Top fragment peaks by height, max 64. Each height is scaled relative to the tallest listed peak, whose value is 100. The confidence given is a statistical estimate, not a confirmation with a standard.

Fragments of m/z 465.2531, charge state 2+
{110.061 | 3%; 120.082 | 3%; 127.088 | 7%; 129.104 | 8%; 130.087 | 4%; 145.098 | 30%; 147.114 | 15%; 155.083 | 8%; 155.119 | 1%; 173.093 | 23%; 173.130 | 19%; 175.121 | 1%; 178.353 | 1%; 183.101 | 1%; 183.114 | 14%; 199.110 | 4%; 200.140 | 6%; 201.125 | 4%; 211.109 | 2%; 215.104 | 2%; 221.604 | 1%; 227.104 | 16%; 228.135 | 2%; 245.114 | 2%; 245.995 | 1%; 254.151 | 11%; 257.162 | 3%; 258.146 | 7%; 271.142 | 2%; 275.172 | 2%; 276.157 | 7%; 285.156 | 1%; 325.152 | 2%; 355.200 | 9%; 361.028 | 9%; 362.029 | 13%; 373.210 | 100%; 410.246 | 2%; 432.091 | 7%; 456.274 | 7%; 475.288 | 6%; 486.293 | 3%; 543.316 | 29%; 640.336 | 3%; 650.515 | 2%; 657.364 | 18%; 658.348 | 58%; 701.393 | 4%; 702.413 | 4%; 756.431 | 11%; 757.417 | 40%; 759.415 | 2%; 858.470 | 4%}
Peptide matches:
* ATVN[+0.9840]GLPEK (99%)
Calculated monoisotopic mass: 928.4866 Da
Taxon: Homo sapiens
Measured neutral mass: 928.492 Da
Assignments:
ion	m/z
y1-18	129.10
y1-17	130.09
a2	145.10
y1	147.11
b2-18	155.08
b2	173.09
internal TV-28	173.13
internal TV-18	183.11
internal PE-28	199.11
internal TV	201.13
internal VN[+0.9840]	215.10
internal PE	227.10
b3-18	254.15
y2-18	258.15
y2	276.16
y3-18	355.20
y3	373.21
y4	486.29
y5	543.32
y6-18	640.34
y6	658.35
y7	757.42
y8	858.47

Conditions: Origin (species): Homo sapiens. Digestion enzyme: trypsin. The fragments were produced by HCD.